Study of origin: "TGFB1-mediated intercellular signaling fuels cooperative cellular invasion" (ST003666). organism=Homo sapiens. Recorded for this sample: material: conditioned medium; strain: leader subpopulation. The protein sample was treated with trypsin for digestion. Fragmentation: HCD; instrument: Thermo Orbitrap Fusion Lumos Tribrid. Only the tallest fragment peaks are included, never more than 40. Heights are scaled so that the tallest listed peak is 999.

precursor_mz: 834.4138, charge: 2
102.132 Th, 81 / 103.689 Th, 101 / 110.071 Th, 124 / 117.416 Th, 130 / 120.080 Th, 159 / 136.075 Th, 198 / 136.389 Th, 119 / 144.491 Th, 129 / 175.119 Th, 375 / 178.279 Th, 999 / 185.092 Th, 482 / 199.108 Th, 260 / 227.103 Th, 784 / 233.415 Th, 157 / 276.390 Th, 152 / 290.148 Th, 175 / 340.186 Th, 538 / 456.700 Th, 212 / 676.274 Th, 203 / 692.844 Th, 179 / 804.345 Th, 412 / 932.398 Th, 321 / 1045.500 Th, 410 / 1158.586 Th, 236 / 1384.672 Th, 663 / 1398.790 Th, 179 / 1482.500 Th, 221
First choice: (+42.01)-AAVPELLQQQEEDR
ID confidence: high
Other possibilities: -
Chemical formula: C70H114N20O27 | Monoisotopic mass: 1666.8162 Da | Error: -1.9 ppm | Intensity explained: 60% | Cleavages seen: 8 of 13 | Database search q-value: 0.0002 | Protein: Sorting nexin-5 (SNX5, Q9Y5X3) | Residues: 2-15 | Taxon: Homo sapiens | Stretches of unproven order: A1-A2, P4-E5, Q9-E12
Peaks accounted for: [(175.119, "y1"), (185.092, "b2"), (199.108, "internal PE-28"), (227.103, "internal PE"), (290.148, "y2"), (340.186, "internal PEL"), (692.844, "y11^2"), (804.345, "y6"), (932.398, "y7"), (1045.500, "y8"), (1158.586, "y9"), (1384.672, "y11")]